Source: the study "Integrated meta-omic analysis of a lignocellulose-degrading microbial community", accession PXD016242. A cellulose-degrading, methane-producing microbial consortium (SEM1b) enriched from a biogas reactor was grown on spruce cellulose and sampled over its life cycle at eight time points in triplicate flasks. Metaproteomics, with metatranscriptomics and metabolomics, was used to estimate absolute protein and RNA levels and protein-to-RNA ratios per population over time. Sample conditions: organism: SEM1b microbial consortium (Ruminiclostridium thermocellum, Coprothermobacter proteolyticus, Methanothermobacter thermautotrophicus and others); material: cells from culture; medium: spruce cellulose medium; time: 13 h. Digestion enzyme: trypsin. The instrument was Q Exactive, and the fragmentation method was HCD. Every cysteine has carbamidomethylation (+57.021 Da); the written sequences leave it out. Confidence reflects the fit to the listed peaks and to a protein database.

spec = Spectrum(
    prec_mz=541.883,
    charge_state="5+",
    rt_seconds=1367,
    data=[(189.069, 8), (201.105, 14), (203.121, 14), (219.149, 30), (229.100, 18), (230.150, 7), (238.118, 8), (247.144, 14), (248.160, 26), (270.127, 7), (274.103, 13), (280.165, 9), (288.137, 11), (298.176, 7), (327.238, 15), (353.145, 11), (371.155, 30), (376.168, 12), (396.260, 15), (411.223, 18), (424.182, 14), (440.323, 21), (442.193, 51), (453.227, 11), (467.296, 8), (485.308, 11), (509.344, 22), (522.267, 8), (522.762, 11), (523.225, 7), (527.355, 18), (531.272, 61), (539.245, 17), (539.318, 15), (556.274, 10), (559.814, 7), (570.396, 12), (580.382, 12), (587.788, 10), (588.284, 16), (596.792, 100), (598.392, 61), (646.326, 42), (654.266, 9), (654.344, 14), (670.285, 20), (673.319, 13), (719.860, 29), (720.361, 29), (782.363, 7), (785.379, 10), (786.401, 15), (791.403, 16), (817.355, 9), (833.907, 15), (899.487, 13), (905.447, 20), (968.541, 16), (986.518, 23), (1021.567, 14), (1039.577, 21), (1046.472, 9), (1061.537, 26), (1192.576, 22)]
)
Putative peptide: KVVISAPSADAPMFVMGVNHDKYTK, 0.99
Modified residues: none
Intensity explained: 81%
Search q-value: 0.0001
Measured neutral mass: 2704.379 Da
Annotation: 189.069 MG internal, 201.105 PM-CO internal, 219.149 FV-CO internal, 229.100 PM internal, 230.150 y2-H2O, 247.144 FV internal, 248.160 y2, 274.103 SAD internal, 288.137 VMG internal, 327.238 b3, 371.155 PSAD internal, 376.168 PMF internal, 411.223 y3, 440.323 b4, 442.193 PSADA internal, 453.227 y7++, 509.344 b5-H2O, 522.267 y9-H2O++, 522.762 y9-NH3++, 527.355 b5, 531.272 y9++, 539.245 PSADAP internal, 539.318 y4, 556.274 y14+++, 559.814 b12-H2O++, 570.396 a6, 580.382 b6-H2O, 587.788 y10-H2O++, 588.284 y10-NH3++, 596.792 y10++, 598.392 b6, 646.326 y11++, 654.344 y5, 719.860 y12++, 720.361 y12++ isotope, 785.379 y13++, 791.403 y6, 833.907 y14++, 905.447 y7, 968.541 b10, 1021.567 b11-H2O, 1039.577 b11, 1061.537 y9, 1192.576 y10